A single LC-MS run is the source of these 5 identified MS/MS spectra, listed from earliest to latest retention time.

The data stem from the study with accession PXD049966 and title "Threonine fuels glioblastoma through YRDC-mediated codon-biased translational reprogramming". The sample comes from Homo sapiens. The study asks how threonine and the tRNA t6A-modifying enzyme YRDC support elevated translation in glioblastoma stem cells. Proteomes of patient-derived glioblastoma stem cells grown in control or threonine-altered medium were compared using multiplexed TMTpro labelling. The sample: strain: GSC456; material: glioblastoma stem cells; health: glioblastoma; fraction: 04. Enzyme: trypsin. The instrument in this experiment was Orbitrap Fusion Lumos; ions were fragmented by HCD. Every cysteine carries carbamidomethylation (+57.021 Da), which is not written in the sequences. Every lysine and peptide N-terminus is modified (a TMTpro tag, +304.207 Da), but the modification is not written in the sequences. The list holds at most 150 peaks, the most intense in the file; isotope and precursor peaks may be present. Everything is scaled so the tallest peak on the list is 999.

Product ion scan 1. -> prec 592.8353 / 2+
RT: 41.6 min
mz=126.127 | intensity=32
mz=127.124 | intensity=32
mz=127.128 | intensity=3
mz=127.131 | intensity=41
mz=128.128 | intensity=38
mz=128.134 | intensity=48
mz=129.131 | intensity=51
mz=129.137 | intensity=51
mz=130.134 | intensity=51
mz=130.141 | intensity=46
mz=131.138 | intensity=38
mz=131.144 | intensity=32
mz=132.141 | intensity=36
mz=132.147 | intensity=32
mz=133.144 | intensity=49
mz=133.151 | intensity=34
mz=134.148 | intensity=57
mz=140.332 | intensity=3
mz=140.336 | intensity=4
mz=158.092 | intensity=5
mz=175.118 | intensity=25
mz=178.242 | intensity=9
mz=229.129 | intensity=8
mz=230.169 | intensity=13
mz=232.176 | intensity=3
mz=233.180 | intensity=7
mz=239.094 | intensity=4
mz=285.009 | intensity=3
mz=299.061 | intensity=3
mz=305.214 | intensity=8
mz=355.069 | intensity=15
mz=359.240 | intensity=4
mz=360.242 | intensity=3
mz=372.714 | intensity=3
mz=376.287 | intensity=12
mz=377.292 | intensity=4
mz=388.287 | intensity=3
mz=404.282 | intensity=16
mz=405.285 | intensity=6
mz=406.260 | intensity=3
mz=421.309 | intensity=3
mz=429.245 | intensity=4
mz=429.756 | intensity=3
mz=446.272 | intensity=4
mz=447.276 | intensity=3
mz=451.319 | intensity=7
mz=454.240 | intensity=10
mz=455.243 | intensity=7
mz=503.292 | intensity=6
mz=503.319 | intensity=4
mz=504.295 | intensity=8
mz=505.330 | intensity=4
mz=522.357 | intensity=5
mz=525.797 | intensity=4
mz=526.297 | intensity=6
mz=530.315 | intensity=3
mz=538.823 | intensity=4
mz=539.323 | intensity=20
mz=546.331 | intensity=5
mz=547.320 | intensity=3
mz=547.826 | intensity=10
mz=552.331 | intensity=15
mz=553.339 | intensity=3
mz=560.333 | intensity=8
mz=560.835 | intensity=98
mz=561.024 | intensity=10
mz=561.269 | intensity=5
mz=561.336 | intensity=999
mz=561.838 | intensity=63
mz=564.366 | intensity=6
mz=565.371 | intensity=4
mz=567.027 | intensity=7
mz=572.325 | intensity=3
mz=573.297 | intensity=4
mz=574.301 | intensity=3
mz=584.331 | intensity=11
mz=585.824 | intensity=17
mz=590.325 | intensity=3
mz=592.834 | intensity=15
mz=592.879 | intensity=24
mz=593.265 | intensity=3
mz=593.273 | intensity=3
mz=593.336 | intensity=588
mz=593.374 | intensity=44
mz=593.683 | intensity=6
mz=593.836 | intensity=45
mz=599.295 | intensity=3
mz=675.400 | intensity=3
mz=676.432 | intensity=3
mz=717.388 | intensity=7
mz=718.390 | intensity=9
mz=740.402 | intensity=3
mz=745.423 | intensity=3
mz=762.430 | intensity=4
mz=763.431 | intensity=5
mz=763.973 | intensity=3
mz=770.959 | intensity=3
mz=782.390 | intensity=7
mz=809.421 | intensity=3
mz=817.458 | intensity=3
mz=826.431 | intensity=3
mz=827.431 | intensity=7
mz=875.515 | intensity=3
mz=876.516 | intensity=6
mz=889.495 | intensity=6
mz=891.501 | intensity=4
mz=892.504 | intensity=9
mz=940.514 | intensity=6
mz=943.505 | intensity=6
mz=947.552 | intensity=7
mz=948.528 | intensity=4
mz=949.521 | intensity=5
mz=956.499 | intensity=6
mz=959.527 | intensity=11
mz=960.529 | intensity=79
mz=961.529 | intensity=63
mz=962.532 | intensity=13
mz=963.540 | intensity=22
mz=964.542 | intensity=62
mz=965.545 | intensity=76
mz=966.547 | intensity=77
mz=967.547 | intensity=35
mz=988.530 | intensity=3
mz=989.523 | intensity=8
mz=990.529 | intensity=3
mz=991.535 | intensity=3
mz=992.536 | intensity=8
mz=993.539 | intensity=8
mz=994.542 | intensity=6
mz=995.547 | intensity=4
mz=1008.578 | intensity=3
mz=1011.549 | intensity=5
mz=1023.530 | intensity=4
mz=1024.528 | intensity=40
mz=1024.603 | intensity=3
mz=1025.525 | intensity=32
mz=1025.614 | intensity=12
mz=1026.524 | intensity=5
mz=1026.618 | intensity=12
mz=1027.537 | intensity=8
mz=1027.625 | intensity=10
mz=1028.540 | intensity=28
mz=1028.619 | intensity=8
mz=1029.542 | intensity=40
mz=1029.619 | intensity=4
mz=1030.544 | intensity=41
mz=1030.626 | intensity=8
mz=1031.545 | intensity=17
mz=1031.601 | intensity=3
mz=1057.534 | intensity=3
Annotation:
- y1, 175.118
- y3, 359.240
- y4, 446.272
- b1, 404.282
- b2, 505.330
- b5, 826.431
- y1-NH3, 158.092
- y2-NH3, 229.129
- y4-NH3, 429.245
- y7-CH4SO, 717.388
- b4-CH4SO, 675.400
- b5-CH4SO, 762.430
- b6-CH4SO, 875.515
- b7-H2O, 992.536
- a1, 376.287
- a3, 564.366
- precursor-CH4SO 2+, 560.835
- precursor-NH3 2+, 584.331
- precursor 2+, 592.834
- intact tag, 305.214
- reporter ion, 126.127
- reporter ion, 127.124
- reporter ion, 127.128
- reporter ion, 127.131
- reporter ion, 128.128
- reporter ion, 128.134
- reporter ion, 129.131
- reporter ion, 129.137
- reporter ion, 130.134
- reporter ion, 130.141
- reporter ion, 131.138
- reporter ion, 131.144
- reporter ion, 132.141
- reporter ion, 132.147
- reporter ion, 133.144
- reporter ion, 133.151
- reporter ion, 134.148
- a1 isotope, 377.292
- b1 isotope, 405.285
- a3 isotope, 565.371
- b7-H2O isotope, 993.539
- b7-H2O 2nd isotope, 994.542
- b7-H2O 3rd isotope, 995.547
Interpretation: VTSM[Oxidation]SLAR (confidence 90%)
Explained intensity: 25%
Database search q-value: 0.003

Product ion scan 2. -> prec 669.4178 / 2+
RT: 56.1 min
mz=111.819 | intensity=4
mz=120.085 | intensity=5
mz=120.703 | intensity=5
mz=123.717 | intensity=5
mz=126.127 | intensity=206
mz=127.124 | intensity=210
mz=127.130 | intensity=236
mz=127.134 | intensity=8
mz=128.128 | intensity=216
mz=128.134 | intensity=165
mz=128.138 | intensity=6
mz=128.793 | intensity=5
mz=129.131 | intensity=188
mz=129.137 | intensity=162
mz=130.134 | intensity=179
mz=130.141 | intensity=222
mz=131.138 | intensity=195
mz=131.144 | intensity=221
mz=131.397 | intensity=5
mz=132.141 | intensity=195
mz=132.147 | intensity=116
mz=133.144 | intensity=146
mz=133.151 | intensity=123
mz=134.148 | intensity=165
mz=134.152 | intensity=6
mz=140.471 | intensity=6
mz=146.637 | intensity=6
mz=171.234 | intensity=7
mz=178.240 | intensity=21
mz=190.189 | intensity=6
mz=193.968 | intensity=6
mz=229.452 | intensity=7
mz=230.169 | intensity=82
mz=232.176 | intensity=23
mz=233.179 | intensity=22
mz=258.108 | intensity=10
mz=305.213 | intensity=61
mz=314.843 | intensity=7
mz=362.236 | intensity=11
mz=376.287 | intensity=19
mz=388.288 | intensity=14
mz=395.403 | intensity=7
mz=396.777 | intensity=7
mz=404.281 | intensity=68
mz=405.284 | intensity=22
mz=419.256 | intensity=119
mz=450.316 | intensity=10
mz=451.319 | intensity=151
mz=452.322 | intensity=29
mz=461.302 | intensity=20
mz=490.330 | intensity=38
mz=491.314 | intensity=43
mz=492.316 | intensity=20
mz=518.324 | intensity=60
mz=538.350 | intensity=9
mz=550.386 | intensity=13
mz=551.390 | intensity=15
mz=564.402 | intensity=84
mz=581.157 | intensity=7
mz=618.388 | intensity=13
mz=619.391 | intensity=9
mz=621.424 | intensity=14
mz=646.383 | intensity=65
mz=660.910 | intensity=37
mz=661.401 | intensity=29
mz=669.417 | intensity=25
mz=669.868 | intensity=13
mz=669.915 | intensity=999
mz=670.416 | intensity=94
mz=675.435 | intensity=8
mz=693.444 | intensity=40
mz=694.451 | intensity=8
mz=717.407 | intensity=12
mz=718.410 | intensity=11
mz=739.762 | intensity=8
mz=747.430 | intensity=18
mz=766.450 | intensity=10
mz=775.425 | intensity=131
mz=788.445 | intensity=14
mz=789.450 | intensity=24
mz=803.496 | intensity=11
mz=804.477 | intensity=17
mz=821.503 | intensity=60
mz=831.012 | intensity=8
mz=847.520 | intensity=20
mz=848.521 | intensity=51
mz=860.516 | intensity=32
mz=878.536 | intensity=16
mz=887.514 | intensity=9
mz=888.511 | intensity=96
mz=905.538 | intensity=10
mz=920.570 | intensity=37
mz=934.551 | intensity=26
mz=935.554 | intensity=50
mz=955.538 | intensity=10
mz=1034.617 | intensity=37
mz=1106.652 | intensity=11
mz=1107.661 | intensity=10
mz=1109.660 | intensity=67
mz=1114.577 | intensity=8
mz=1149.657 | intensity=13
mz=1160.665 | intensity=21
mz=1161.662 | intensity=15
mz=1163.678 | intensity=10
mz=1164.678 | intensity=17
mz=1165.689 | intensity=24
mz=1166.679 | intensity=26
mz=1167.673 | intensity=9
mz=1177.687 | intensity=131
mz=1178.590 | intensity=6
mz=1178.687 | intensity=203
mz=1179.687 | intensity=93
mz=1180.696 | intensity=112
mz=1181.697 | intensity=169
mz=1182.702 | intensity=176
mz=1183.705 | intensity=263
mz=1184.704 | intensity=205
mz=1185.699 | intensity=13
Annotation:
- y1, 451.319
- y2, 550.386
- y3, 621.424
- y5, 847.520
- y6, 934.551
- b1, 404.281
- b2, 491.314
- b4, 717.407
- b5, 788.445
- b6, 887.514
- a1, 376.287
- precursor 2+, 669.417
- intact tag, 305.213
- reporter ion, 126.127
- reporter ion, 127.124
- reporter ion, 127.130
- reporter ion, 127.134
- reporter ion, 128.128
- reporter ion, 128.134
- reporter ion, 128.138
- reporter ion, 129.131
- reporter ion, 129.137
- reporter ion, 130.134
- reporter ion, 130.141
- reporter ion, 131.138
- reporter ion, 131.144
- reporter ion, 132.141
- reporter ion, 132.147
- reporter ion, 133.144
- reporter ion, 133.151
- reporter ion, 134.148
- reporter ion, 134.152
- b1 isotope, 405.284
- y1 isotope, 452.322
- b2 isotope, 492.316
- b4 isotope, 718.410
Interpretation: VSPEAVK (confidence 90%)
Explained intensity: 46%
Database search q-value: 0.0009

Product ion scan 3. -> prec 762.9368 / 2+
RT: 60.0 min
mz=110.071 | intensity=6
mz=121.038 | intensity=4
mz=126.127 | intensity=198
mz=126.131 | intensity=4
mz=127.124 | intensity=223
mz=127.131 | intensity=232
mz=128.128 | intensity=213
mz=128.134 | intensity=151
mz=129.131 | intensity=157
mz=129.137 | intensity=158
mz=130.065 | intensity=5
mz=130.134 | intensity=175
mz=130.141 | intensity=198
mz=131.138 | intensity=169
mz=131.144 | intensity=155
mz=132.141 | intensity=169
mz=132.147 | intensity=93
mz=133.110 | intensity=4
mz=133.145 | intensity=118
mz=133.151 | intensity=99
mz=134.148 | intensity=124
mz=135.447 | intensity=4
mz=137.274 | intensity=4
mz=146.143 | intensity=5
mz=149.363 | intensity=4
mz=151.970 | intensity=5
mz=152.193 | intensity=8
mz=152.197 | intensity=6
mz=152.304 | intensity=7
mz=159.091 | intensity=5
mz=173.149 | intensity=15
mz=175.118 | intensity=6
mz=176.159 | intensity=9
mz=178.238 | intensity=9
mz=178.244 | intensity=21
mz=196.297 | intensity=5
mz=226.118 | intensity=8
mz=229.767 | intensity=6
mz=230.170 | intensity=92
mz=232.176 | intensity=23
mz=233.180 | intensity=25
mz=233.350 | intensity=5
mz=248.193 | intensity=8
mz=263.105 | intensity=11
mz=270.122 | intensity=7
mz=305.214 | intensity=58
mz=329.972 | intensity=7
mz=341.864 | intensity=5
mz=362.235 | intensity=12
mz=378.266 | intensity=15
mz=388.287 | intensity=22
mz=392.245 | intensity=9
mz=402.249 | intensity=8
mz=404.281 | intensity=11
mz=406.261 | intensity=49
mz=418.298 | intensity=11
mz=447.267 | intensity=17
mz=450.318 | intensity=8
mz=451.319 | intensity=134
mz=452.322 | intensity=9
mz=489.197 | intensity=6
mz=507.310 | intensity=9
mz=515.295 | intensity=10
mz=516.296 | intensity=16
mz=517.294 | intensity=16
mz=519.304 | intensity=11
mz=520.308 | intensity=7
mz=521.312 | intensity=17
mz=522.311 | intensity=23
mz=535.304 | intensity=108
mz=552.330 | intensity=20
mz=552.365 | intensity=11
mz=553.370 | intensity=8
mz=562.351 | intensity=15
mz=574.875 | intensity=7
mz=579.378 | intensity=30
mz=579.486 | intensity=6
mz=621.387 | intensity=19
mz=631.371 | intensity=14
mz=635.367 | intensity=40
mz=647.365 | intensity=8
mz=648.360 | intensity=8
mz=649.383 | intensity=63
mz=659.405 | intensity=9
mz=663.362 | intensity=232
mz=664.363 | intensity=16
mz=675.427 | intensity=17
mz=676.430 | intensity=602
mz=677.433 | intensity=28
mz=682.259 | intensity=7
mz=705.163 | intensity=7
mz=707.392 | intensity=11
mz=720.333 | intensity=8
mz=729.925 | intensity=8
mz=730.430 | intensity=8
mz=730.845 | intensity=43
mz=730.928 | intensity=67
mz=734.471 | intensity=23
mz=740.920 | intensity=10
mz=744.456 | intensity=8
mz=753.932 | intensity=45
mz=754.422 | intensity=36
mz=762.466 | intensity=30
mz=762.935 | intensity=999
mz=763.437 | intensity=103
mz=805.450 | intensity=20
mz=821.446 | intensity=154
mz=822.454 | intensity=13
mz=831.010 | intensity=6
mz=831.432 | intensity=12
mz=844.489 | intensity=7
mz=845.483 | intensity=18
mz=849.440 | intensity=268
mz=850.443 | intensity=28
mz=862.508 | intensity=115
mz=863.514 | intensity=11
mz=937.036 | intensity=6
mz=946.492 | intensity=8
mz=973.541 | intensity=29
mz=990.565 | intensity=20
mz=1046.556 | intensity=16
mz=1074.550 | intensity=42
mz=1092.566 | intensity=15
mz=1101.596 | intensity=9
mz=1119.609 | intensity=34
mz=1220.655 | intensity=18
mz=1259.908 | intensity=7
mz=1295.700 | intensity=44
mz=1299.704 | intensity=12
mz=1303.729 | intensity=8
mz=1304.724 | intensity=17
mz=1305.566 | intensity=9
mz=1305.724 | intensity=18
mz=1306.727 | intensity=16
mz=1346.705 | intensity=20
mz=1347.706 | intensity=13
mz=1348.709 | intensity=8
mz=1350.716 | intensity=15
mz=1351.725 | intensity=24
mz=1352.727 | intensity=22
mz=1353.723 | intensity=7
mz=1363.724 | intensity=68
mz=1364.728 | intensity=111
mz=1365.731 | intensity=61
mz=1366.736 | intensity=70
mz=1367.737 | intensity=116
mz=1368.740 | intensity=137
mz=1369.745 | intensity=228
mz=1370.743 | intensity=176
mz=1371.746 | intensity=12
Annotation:
- y1, 451.319
- y2, 579.378
- y3, 676.430
- y4, 862.508
- y5, 990.565
- y6, 1119.609
- b1, 406.261
- b2, 535.304
- b3, 663.362
- b4, 849.440
- b5, 946.492
- b6, 1074.550
- y2-NH3, 562.351
- y3-NH3, 659.405
- y4-NH3, 845.483
- y5-NH3, 973.541
- y6-H2O, 1101.596
- b4-H2O, 831.432
- a1, 378.266
- a2, 507.310
- a3, 635.367
- a4, 821.446
- a6, 1046.556
- precursor-H2O 2+, 753.932
- precursor-NH3 2+, 754.422
- precursor 2+, 762.935
- int PQ, 226.118
- imm W, 159.091
- intact tag, 305.214
- reporter ion, 126.127
- reporter ion, 126.131
- reporter ion, 127.124
- reporter ion, 127.131
- reporter ion, 128.128
- reporter ion, 128.134
- reporter ion, 129.131
- reporter ion, 129.137
- reporter ion, 130.134
- reporter ion, 130.141
- reporter ion, 131.138
- reporter ion, 131.144
- reporter ion, 132.141
- reporter ion, 132.147
- reporter ion, 133.145
- reporter ion, 133.151
- reporter ion, 134.148
- y1 isotope, 452.322
- b3 isotope, 664.363
- y3 isotope, 677.433
- precursor 2+ isotope, 763.437
- a4 isotope, 822.454
- b4 isotope, 850.443
- y4 isotope, 863.514
Interpretation: TEQWPQK (confidence 99%)
Explained intensity: 73%
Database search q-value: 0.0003

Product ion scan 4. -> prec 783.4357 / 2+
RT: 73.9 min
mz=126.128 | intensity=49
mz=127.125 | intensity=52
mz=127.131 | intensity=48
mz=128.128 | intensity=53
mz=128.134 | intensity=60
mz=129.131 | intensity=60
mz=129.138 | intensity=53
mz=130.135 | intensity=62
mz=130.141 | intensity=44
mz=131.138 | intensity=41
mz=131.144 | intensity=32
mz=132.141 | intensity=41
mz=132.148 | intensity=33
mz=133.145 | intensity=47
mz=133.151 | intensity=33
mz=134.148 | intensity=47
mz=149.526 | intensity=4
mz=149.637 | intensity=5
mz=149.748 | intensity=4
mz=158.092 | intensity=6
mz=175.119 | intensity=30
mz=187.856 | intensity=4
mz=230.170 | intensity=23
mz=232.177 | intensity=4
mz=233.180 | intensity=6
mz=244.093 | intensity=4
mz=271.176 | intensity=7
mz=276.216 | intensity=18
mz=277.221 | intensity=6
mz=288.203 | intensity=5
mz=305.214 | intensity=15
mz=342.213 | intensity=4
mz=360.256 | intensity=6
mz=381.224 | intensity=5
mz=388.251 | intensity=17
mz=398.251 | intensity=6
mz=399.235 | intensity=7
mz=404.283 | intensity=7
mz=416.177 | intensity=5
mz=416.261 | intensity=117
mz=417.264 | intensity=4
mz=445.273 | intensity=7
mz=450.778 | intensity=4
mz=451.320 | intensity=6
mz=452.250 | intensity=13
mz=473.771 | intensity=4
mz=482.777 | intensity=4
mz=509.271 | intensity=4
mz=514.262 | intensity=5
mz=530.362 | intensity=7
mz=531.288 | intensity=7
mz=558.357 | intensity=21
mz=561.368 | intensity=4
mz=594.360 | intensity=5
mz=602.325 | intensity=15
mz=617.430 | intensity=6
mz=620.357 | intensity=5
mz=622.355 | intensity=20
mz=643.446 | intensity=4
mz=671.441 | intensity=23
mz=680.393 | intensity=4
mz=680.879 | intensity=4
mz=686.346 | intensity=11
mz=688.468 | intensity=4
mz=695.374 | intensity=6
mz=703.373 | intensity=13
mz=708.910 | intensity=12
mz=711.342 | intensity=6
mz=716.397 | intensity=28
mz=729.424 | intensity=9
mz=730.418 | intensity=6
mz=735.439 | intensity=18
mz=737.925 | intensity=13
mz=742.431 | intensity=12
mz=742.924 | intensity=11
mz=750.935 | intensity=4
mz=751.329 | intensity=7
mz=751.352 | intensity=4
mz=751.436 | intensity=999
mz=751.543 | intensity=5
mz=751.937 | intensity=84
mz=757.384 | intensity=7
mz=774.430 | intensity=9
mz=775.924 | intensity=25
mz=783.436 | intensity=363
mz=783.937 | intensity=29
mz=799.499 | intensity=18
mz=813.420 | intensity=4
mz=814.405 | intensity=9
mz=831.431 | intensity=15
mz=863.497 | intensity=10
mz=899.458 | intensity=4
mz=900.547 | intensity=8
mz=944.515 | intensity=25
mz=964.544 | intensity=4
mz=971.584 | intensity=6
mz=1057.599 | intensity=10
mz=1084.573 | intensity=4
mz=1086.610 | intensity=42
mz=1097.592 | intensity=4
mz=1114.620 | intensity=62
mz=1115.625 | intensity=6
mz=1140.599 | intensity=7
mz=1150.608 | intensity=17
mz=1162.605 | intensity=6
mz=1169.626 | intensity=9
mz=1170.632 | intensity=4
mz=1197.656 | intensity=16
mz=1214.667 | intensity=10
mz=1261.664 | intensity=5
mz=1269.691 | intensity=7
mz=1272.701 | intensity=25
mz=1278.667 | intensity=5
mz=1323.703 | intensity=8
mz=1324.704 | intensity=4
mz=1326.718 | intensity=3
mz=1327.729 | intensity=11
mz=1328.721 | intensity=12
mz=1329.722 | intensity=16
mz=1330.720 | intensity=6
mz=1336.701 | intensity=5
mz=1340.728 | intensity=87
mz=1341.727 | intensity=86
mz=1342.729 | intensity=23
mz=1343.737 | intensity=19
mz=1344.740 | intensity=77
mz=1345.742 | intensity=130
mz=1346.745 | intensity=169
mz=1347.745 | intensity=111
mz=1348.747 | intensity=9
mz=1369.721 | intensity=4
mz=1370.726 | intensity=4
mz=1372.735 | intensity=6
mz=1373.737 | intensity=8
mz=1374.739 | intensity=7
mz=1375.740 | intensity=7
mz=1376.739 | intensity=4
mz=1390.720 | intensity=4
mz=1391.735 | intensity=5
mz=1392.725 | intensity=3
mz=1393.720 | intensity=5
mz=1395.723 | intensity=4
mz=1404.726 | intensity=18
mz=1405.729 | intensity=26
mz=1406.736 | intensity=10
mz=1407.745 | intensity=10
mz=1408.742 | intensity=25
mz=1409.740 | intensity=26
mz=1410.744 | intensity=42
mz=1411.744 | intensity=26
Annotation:
- y1, 175.119
- y2, 288.203
- y3, 416.261
- y4, 531.288
- y5, 602.325
- y6, 703.373
- y7, 831.431
- y8, 944.515
- y9, 1057.599
- y10, 1114.620
- b1, 452.250
- b2, 509.271
- b3, 622.355
- b4, 735.439
- b5, 863.497
- b6, 964.544
- b8, 1150.608
- b9, 1278.667
- y1-NH3, 158.092
- y2-NH3, 271.176
- y3-H2O, 398.251
- y3-NH3, 399.235
- y4-NH3, 514.262
- y6-NH3, 686.346
- y7-H2O, 813.420
- y7-NH3, 814.405
- y10-NH3, 1097.592
- b2-CH4SO, 445.273
- b3-CH4SO, 558.357
- b4-CH4SO, 671.441
- b5-CH4SO, 799.499
- b6-CH4SO, 900.547
- b7-CH4SO, 971.584
- b8-CH4SO, 1086.610
- b9-CH4SO, 1214.667
- b10-H2O, 1373.737
- a3, 594.360
- precursor-CH4SO 2+, 751.436
- precursor-H2O 2+, 774.430
- precursor 2+, 783.436
- intact tag, 305.214
- reporter ion, 126.128
- reporter ion, 127.125
- reporter ion, 127.131
- reporter ion, 128.128
- reporter ion, 128.134
- reporter ion, 129.131
- reporter ion, 129.138
- reporter ion, 130.135
- reporter ion, 130.141
- reporter ion, 131.138
- reporter ion, 131.144
- reporter ion, 132.141
- reporter ion, 132.148
- reporter ion, 133.145
- reporter ion, 133.151
- reporter ion, 134.148
- y3 isotope, 417.264
- precursor-CH4SO 2+ isotope, 751.937
- precursor 2+ isotope, 783.937
- y10 isotope, 1115.625
- b10-H2O isotope, 1374.739
- b10-H2O 2nd isotope, 1375.740
- b10-H2O 3rd isotope, 1376.739
Interpretation: M[Oxidation]GLIQTADQLR (confidence 99%)
Explained intensity: 67%
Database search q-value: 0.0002

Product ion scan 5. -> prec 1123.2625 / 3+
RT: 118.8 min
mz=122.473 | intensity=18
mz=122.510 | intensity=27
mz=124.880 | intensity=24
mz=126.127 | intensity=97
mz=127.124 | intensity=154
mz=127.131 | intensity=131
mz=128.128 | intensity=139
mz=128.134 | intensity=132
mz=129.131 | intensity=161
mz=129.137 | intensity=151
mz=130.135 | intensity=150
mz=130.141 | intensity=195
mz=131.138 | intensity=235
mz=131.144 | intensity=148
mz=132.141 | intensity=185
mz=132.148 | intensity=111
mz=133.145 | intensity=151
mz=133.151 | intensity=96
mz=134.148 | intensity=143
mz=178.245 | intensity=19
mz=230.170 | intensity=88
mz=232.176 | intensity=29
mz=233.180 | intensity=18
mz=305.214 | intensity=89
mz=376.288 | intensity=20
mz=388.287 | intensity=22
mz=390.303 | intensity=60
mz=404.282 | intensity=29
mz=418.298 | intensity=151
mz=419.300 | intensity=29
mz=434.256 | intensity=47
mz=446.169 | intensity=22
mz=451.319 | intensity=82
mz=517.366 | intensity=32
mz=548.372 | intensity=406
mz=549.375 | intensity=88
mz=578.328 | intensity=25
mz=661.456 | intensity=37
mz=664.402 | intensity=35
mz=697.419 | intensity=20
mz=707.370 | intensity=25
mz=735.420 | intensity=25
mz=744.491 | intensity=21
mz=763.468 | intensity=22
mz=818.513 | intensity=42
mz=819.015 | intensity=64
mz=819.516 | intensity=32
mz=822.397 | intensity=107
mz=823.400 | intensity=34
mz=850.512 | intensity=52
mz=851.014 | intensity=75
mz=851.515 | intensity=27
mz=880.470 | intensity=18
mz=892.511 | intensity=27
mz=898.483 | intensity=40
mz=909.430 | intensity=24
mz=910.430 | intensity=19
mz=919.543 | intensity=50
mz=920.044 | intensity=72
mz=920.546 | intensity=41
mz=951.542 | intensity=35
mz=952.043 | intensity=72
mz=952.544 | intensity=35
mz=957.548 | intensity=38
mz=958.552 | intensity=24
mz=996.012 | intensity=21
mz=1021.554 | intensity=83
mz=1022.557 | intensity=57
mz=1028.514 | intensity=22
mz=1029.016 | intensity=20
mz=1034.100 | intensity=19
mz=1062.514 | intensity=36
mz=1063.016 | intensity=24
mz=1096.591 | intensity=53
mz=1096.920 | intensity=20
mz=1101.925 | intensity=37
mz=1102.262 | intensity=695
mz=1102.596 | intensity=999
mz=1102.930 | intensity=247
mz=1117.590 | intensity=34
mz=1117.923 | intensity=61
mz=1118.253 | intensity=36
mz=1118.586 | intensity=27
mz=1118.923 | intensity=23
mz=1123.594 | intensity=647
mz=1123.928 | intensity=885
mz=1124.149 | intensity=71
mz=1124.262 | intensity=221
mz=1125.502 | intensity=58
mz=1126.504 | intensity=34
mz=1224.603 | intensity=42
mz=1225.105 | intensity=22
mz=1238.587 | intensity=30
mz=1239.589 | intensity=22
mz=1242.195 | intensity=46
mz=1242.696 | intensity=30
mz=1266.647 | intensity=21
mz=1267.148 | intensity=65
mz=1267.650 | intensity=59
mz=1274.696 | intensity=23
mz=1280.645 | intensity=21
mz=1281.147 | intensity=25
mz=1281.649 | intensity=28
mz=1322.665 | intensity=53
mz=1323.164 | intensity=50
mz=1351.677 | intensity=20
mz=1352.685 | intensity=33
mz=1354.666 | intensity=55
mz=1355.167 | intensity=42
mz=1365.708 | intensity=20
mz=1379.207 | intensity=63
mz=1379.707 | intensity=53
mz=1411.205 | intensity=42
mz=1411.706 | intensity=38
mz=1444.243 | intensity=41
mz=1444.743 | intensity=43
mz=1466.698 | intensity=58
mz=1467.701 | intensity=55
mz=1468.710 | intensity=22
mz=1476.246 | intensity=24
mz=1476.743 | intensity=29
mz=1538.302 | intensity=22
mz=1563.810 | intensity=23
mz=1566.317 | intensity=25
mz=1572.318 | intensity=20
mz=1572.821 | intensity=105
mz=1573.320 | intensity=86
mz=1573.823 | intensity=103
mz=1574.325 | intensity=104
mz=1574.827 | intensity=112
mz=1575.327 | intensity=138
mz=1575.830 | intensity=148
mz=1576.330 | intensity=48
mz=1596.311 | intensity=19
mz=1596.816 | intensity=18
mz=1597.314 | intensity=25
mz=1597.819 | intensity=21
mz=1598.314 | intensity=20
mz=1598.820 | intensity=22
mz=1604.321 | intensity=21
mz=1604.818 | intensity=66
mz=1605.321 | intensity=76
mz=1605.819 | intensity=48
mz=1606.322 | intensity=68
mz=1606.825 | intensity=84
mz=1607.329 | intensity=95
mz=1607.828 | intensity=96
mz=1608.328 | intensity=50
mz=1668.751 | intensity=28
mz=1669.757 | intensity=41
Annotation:
- y1, 451.319
- y2, 548.372
- y3, 661.456
- y12 2+, 850.512
- y14 2+, 951.542
- b1, 418.298
- b2, 578.328
- b3, 707.370
- b4, 822.397
- b5, 909.430
- b7, 1125.502
- b8, 1238.587
- b9, 1351.677
- b10, 1466.698
- b12, 1668.751
- b20 2+, 1280.645
- y4-CH4SO, 744.491
- y12-CH4SO 2+, 818.513
- y14-CH4SO 2+, 919.543
- a1, 390.303
- precursor-CH4SO 3+, 1101.925
- precursor-NH3 3+, 1117.590
- intact tag, 305.214
- reporter ion, 126.127
- reporter ion, 127.124
- reporter ion, 127.131
- reporter ion, 128.128
- reporter ion, 128.134
- reporter ion, 129.131
- reporter ion, 129.137
- reporter ion, 130.135
- reporter ion, 130.141
- reporter ion, 131.138
- reporter ion, 131.144
- reporter ion, 132.141
- reporter ion, 132.148
- reporter ion, 133.145
- reporter ion, 133.151
- reporter ion, 134.148
- b1 isotope, 419.300
- y2 isotope, 549.375
- y12-CH4SO 2+ isotope, 819.015
- y12-CH4SO 2+ 2nd isotope, 819.516
- b4 isotope, 823.400
- y12 2+ isotope, 851.014
- y12 2+ 2nd isotope, 851.515
- b5 isotope, 910.430
- y14-CH4SO 2+ isotope, 920.044
- y14-CH4SO 2+ 2nd isotope, 920.546
- y14 2+ isotope, 952.043
- y14 2+ 2nd isotope, 952.544
- precursor-NH3 3+ isotope, 1117.923
- precursor-NH3 3+ 2nd isotope, 1118.253
- precursor-NH3 3+ 3rd isotope, 1118.586
- b7 isotope, 1126.504
- b8 isotope, 1239.589
- b20 2+ isotope, 1281.147
- b20 2+ 2nd isotope, 1281.649
- b9 isotope, 1352.685
- b10 isotope, 1467.701
- b10 2nd isotope, 1468.710
- b12 isotope, 1669.757
Interpretation: ICEDSSELLDSDALNRPLNIM[Oxidation]IPK (confidence 99%)
Explained intensity: 40%
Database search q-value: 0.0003